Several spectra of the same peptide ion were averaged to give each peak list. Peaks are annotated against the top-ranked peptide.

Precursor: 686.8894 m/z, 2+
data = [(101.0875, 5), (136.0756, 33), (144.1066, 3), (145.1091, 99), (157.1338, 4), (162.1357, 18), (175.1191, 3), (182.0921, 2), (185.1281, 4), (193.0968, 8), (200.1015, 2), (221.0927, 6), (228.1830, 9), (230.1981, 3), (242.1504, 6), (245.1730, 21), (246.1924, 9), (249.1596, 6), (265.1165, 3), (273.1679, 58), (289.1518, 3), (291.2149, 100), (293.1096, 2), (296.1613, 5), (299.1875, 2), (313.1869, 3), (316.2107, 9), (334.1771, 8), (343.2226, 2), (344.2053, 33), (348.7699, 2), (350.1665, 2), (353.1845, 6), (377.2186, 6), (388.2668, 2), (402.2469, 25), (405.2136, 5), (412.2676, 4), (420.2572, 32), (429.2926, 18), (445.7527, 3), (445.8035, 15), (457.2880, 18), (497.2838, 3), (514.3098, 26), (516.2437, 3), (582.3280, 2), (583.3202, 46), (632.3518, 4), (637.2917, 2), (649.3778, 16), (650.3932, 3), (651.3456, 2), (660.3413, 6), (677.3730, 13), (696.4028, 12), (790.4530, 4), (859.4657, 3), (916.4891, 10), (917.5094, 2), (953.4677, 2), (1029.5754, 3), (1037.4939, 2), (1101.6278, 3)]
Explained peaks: 291.2149 is y1 +K[iTRAQ4plex], 420.2572 is y2 +E, 583.3202 is y3 +Y, 696.4028 is y4 +I, 859.4657 is y5 +Y, 916.4891 is y6 +G, 1029.5754 is y7 +L, 273.1679 is b1 +[iTRAQ4plex]-Q, 344.2053 is b2 +A, 457.2880 is b3 +L, 514.3098 is b4 +G, 677.3730 is b5 +Y, 790.4530 is b6 +I, 402.2469 is y2-H2O, 497.2838 is b4-NH3, 660.3413 is b5-NH3, 245.1730 is a1, 316.2107 is a2, 429.2926 is a3, 649.3778 is a5, 157.1338 is internal AL-CO, 185.1281 is internal AL, 193.0968 is internal GY-CO, 221.0927 is internal GY, 242.1504 is internal ALG, 265.1165 is internal YE-CO, 293.1096 is internal YE, 334.1771 is internal LGY, 405.2136 is internal ALGY, 136.0756 is imm. Y, 145.1091 is whole tag
Candidate: [iTRAQ4plex]-QALGYIYEK[iTRAQ4plex]
Conf.: 0.99
Alternatives: -
Molecular formula: C59[13C]6H101N13[15N]2O17
Theoretical neutral mass: 1371.7642 Da
Matched intensity: 82%
Cleavages seen: 8 of 8
Protein: Large ribosomal subunit protein bL17c (RPL17, Q9M385)
Protein's organism: Arabidopsis thaliana

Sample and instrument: In terms of species, the sample is from Arabidopsis thaliana. Which fragmentation method? HCD.